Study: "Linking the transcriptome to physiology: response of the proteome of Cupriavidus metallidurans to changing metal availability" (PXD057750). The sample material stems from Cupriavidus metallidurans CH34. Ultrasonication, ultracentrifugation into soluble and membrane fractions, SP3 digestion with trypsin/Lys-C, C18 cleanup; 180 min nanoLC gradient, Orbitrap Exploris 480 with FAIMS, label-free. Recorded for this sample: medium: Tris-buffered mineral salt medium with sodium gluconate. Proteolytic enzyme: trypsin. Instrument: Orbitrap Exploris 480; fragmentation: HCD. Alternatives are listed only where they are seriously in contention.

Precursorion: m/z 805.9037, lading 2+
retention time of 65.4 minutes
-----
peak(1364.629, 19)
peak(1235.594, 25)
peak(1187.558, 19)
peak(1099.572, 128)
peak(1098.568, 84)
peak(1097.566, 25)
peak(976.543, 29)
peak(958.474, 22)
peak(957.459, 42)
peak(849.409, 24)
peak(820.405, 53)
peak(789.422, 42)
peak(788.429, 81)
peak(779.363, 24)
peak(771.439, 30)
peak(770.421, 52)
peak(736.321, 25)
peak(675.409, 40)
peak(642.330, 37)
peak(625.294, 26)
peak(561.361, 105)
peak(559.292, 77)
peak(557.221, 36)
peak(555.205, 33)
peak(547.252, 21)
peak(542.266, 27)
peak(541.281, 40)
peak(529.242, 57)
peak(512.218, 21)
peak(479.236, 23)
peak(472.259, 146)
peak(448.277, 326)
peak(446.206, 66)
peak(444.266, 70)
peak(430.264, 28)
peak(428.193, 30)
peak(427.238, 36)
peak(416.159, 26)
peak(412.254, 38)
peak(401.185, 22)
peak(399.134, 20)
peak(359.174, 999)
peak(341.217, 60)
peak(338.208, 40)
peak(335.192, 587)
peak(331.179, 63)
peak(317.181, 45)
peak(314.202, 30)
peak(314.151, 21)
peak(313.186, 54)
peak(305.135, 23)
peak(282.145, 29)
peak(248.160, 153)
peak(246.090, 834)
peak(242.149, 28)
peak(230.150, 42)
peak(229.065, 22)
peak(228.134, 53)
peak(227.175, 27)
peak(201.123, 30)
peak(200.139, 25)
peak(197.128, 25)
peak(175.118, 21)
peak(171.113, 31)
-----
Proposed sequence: (-17.03)-QILSTQHGLSADETK
Estimated confidence: 0.90
Calculated monoisotopic mass: 1609.7948 Da | Backbone bonds with an ion: 4 of 14 | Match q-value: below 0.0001 | Taxon: Cupriavidus metallidurans
Fragment assignments: 248.160 [y2] | 472.259 [b9-H2O++] | 820.405 [y8] | 230.150 [y2-H2O] | 957.459 [y9] | 338.208 [b3] | 197.128 [a2] | 479.236 [y9++]